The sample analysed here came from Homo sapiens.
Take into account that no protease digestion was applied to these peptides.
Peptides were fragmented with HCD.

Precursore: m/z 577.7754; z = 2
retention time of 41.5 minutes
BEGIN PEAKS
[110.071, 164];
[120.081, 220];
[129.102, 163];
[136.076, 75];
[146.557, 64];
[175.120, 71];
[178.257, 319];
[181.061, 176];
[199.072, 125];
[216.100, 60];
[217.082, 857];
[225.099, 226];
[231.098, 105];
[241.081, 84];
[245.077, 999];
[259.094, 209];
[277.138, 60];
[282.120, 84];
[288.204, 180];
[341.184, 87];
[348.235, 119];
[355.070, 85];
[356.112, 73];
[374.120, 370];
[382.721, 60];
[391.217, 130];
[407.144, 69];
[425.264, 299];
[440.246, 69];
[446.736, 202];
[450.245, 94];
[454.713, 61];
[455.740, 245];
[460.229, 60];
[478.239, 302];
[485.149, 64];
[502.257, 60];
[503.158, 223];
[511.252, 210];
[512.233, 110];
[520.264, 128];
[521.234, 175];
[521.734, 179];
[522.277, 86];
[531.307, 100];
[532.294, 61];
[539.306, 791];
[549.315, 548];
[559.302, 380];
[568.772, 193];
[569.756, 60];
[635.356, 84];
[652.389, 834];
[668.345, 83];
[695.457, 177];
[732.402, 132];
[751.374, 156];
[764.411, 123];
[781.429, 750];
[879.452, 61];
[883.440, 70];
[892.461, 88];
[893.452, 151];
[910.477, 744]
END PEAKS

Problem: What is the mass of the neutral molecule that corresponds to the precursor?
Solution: (m/z − 1.00728) × 2 = 1153.536 Da.

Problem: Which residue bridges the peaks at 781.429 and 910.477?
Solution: The peaks are 129.048 apart, matching glutamate (E) with residue mass 129.043.

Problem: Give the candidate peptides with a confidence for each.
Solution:
- DEEELNHRL [very high]

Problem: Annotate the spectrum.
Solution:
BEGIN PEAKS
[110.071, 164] [immonium H];
[120.081, 220] [n/a];
[129.102, 163] [n/a];
[136.076, 75] [n/a];
[146.557, 64] [n/a];
[175.120, 71] [n/a];
[178.257, 319] [n/a];
[181.061, 176] [n/a];
[199.072, 125] [n/a];
[216.100, 60] [n/a];
[217.082, 857] [a2];
[225.099, 226] [n/a];
[231.098, 105] [int. EE-CO];
[241.081, 84] [int. EE-H2O];
[245.077, 999] [b2];
[259.094, 209] [int. EE];
[277.138, 60] [n/a];
[282.120, 84] [n/a];
[288.204, 180] [y2];
[341.184, 87] [n/a];
[348.235, 119] [n/a];
[355.070, 85] [n/a];
[356.112, 73] [b3-H2O];
[374.120, 370] [b3];
[382.721, 60] [n/a];
[391.217, 130] [y6++];
[407.144, 69] [n/a];
[425.264, 299] [y3];
[440.246, 69] [n/a];
[446.736, 202] [y7-H2O++];
[450.245, 94] [n/a];
[454.713, 61] [n/a];
[455.740, 245] [y7++];
[460.229, 60] [n/a];
[478.239, 302] [n/a];
[485.149, 64] [b4-H2O];
[502.257, 60] [n/a];
[503.158, 223] [b4];
[511.252, 210] [y8-H2O++];
[512.233, 110] [b8++];
[520.264, 128] [y8++];
[521.234, 175] [n/a];
[521.734, 179] [n/a];
[522.277, 86] [y4-NH3];
[531.307, 100] [n/a];
[532.294, 61] [n/a];
[539.306, 791] [y4];
[549.315, 548] [n/a];
[559.302, 380] [n/a];
[568.772, 193] [parent-H2O++];
[569.756, 60] [n/a];
[635.356, 84] [y5-NH3];
[652.389, 834] [y5];
[668.345, 83] [n/a];
[695.457, 177] [n/a];
[732.402, 132] [n/a];
[751.374, 156] [n/a];
[764.411, 123] [y6-NH3];
[781.429, 750] [y6];
[879.452, 61] [n/a];
[883.440, 70] [n/a];
[892.461, 88] [y7-H2O];
[893.452, 151] [y7-NH3];
[910.477, 744] [y7]
END PEAKS

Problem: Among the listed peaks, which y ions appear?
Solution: y2, y3, y4, y5, y6, y7 and y8.

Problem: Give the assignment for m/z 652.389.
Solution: m/z 652.389 = y5; the last 5 residues (LNHRL), charge 1+.